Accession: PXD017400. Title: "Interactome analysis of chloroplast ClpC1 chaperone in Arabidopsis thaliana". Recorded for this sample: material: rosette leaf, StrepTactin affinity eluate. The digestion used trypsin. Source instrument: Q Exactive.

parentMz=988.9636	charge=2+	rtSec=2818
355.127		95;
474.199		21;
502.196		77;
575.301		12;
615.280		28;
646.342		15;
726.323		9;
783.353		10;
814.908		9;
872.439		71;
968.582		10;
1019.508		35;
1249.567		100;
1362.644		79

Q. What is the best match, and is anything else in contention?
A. [Gln->pyro-Glu]-QDQFLLDDFPEAGEIEK (near certain)

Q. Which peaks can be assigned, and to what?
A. 1249.567 -> y11, 355.127 -> b3, 1362.644 -> y12, 502.196 -> b4, 872.439 -> y8, 1019.508 -> y9, 615.280 -> b5, 474.199 -> a4, 646.342 -> y6, 575.301 -> y5

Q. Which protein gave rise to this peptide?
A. UDP-glycosyltransferase 92A1 (UGT92A1, Q9LXV0), residues 177 to 193; it is shared, with other genes numbering 1.

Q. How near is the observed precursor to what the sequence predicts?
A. The calculated value is m/z 988.9598, and the resulting error is +3.8 ppm.

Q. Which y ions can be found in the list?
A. y5, y6, y8, y9, y11 and y12.